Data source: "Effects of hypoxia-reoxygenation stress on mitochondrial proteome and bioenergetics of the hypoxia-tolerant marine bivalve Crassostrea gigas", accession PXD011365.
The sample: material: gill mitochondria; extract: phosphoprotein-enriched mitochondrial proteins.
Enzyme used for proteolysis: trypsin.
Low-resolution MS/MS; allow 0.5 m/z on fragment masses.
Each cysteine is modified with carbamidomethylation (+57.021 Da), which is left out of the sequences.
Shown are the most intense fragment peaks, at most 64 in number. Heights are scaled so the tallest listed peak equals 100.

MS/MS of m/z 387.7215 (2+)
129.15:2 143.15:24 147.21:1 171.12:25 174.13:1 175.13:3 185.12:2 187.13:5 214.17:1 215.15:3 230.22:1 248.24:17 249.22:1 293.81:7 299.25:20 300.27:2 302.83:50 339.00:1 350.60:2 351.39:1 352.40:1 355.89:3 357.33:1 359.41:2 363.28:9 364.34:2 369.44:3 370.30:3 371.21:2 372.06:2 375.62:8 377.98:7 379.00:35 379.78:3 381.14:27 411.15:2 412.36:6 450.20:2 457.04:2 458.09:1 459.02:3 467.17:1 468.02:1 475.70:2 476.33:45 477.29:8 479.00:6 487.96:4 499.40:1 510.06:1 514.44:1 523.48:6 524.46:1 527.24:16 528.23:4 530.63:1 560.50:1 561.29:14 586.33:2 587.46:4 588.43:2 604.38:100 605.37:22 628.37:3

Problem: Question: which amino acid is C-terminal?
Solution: Lysine (K)

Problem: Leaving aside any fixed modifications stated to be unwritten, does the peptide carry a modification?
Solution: The answer is no.

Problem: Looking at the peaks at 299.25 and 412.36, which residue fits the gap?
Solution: The step is 113.11; leucine or isoleucine (L/I) has residue mass 113.08 and matches it.

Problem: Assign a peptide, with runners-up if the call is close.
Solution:
#1 GLQLDTK: 99%

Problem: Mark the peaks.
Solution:
143.15 → a2
171.12 → b2
248.24 → y2
299.25 → b3
302.83 → y5^2
363.28 → y3
364.34 → y3 M+1
379.00 → parent-H2O^2
412.36 → b4
476.33 → y4
477.29 → y4 M+1
527.24 → b5
528.23 → b5 M+1
586.33 → y5-H2O
587.46 → y5-NH3
588.43 → y5-NH3 M+1
604.38 → y5
605.37 → y5 M+1
628.37 → b6